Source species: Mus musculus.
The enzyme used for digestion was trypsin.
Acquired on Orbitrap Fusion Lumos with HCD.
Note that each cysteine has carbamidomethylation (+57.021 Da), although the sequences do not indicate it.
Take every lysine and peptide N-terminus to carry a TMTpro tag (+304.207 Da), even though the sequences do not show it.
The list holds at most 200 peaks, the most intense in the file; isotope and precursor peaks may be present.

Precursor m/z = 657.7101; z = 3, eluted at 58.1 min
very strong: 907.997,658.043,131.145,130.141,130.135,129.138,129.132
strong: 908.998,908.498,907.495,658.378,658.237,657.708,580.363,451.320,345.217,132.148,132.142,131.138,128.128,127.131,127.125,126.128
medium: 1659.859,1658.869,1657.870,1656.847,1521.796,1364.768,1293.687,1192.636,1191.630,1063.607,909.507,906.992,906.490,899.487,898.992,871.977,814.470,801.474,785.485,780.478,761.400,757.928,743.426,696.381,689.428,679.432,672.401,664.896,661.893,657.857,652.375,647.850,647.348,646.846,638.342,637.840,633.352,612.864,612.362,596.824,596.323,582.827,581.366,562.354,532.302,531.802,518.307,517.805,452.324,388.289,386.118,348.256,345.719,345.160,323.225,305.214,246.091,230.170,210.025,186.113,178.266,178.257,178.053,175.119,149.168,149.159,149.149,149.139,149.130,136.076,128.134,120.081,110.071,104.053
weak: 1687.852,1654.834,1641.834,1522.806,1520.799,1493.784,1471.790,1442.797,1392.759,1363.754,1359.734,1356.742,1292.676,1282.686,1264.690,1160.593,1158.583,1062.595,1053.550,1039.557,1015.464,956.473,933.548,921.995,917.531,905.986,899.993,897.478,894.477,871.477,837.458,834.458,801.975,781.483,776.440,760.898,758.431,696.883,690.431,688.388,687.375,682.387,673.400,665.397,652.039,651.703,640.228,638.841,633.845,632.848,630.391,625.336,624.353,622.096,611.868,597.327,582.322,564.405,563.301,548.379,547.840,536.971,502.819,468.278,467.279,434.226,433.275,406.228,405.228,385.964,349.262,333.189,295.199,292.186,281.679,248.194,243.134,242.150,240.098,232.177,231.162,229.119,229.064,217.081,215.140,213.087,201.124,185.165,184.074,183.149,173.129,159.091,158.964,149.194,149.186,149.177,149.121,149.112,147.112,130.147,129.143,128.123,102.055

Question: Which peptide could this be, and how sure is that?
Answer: RLDIMEETVEK
P(correct): 0.99
Not ruled out: none in contention

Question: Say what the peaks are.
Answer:
451.320,y1
580.363,y2
679.432,y3
780.478,y4
1282.686,y8
231.162,b1^2
689.428,b3
345.217,b3^2
933.548,b5
467.279,b5^2
1062.595,b6
531.802,b6^2
1191.630,b7
596.323,b7^2
1292.676,b8
646.846,b8^2
696.381,b9^2
1520.799,b10
760.898,b10^2
562.354,y2-18
281.679,y2-18^2
1264.690,y8-18
632.848,y8-18^2
1493.784,y10-17
672.401,b3-17
785.485,b4-17
637.840,b8-18^2
687.375,b9-18^2
651.703,prec-18^3
657.708,prec^3
102.055,imm E
104.053,imm M
305.214,whole tag
126.128,tag reporter
127.125,tag reporter
127.131,tag reporter
128.123,tag reporter
128.128,tag reporter
128.134,tag reporter
129.132,tag reporter
129.138,tag reporter
129.143,tag reporter
130.135,tag reporter
130.141,tag reporter
130.147,tag reporter
131.138,tag reporter
131.145,tag reporter
132.142,tag reporter
132.148,tag reporter
345.719,b3^2 iso1
452.324,y1 iso1
532.302,b6^2 iso1
581.366,y2 iso1
596.824,b7^2 iso1
597.327,b7^2 iso2
638.342,b8-18^2 iso1
638.841,b8-18^2 iso2
647.348,b8^2 iso1
647.850,b8^2 iso2
652.039,prec-18^3 iso1
652.375,prec-18^3 iso2
673.400,b3-17 iso1
690.431,b3 iso1
696.883,b9^2 iso1
781.483,y4 iso1
1192.636,b7 iso1
1521.796,b10 iso1
1522.806,b10 iso2

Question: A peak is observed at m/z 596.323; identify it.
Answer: m/z 596.323 is identified as b7^2, representing the first 7 residues (RLDIMEE), charge 2+.

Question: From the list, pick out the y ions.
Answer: y1, y2, y3, y4 and y8.